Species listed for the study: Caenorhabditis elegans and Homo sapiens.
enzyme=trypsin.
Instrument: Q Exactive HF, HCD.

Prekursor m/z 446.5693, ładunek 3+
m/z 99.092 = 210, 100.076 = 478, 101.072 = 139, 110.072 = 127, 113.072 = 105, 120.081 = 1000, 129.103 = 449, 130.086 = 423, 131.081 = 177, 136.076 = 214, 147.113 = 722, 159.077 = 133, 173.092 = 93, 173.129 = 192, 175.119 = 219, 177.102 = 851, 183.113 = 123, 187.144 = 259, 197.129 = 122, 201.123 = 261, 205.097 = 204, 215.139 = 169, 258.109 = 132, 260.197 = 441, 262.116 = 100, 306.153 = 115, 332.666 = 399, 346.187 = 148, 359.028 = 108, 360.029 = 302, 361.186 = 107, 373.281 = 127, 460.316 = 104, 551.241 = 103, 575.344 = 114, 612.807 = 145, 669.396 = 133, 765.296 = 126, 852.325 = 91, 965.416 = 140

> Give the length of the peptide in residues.
Its length is 11 residues.

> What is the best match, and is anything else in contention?
IDRC[+57.0215]FADSLLK [0.99]

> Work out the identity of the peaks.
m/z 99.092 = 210 ?, 100.076 = 478 ?, 101.072 = 139 ?, 110.072 = 127 ?, 113.072 = 105 ?, 120.081 = 1000 F immonium, 129.103 = 449 y1-H2O, 130.086 = 423 y1-NH3, 131.081 = 177 ?, 136.076 = 214 ?, 147.113 = 722 y1, 159.077 = 133 ?, 173.092 = 93 ?, 173.129 = 192 ?, 175.119 = 219 ?, 177.102 = 851 ?, 183.113 = 123 ?, 187.144 = 259 y3++, 197.129 = 122 ?, 201.123 = 261 a2, 205.097 = 204 ?, 215.139 = 169 ?, 258.109 = 132 ?, 260.197 = 441 y2, 262.116 = 100 ?, 306.153 = 115 ?, 332.666 = 399 ?, 346.187 = 148 ?, 359.028 = 108 ?, 360.029 = 302 ?, 361.186 = 107 ?, 373.281 = 127 y3, 460.316 = 104 y4, 551.241 = 103 ?, 575.344 = 114 y5, 612.807 = 145 y10++, 669.396 = 133 ?, 765.296 = 126 ?, 852.325 = 91 ?, 965.416 = 140 b8

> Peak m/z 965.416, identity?
The peak at m/z 965.416 belongs to b8, i.e. the first 8 residues (IDRCFADS), charge 1+.

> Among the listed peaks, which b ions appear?
b8.